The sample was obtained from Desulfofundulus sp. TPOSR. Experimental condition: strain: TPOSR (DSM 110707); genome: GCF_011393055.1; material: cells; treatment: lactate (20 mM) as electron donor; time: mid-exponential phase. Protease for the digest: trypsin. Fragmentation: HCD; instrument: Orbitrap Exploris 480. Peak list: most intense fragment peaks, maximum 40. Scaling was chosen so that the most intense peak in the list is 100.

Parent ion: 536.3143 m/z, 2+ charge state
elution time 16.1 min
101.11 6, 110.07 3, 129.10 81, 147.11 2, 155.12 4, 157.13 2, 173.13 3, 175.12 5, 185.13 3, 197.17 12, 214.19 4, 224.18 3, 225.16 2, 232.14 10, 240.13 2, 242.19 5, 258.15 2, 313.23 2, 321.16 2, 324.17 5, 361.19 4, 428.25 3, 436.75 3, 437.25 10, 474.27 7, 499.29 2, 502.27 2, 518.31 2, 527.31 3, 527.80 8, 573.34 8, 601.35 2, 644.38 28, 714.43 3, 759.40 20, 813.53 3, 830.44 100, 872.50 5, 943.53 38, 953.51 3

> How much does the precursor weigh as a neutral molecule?
Multiplying (m/z − 1.00728) by 2 gives a neutral mass of 1070.614 Da.

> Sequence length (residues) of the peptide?
10 amino acid residues.

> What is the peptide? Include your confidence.
KIADAVLEGR
Conf.: confident, 99%

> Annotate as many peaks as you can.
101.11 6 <a1>, 110.07 3 <none>, 129.10 81 <none>, 147.11 2 <none>, 155.12 4 <none>, 157.13 2 <internal IA-CO>, 173.13 3 <none>, 175.12 5 <y1>, 185.13 3 <internal IA>, 197.17 12 <none>, 214.19 4 <a2>, 224.18 3 <b2-H2O>, 225.16 2 <b2-NH3>, 232.14 10 <y2>, 240.13 2 <none>, 242.19 5 <b2>, 258.15 2 <none>, 313.23 2 <b3>, 321.16 2 <none>, 324.17 5 <none>, 361.19 4 <y3>, 428.25 3 <b4>, 436.75 3 <none>, 437.25 10 <none>, 474.27 7 <y4>, 499.29 2 <b5>, 502.27 2 <none>, 518.31 2 <none>, 527.31 3 <precursor-H2O++>, 527.80 8 <precursor-NH3++>, 573.34 8 <y5>, 601.35 2 <none>, 644.38 28 <y6>, 714.43 3 <none>, 759.40 20 <y7>, 813.53 3 <none>, 830.44 100 <y8>, 872.50 5 <none>, 943.53 38 <y9>, 953.51 3 <none>

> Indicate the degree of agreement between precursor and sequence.
Theory gives m/z 536.3115; the error is then +5.3 ppm.